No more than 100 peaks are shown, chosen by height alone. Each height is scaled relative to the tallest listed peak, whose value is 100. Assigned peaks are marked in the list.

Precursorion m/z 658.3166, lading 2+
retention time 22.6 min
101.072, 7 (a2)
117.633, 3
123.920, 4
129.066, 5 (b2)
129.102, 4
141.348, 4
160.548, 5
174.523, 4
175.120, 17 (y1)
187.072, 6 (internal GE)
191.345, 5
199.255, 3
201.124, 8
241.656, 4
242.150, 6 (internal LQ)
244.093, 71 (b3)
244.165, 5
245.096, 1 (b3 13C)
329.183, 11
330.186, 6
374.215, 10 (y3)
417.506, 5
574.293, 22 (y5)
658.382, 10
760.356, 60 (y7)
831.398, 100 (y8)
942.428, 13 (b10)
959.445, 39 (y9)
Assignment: AGDLQAGEAEQAR, firm, 99%
Monoisotopic mass: 1314.6164 Da
Error: +1.7 ppm
Intensity explained: 81%
Backbone bonds with an ion: 8 of 12
Source protein: Sodium:dicarboxylate symporter (TPE_2010, S6A8V4)

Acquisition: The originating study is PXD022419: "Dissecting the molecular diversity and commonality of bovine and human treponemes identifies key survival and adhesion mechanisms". Sample conditions: organism: Treponema pedis; material: cell pellet. Digested with trypsin. The experiment used Q Exactive as its mass spectrometer.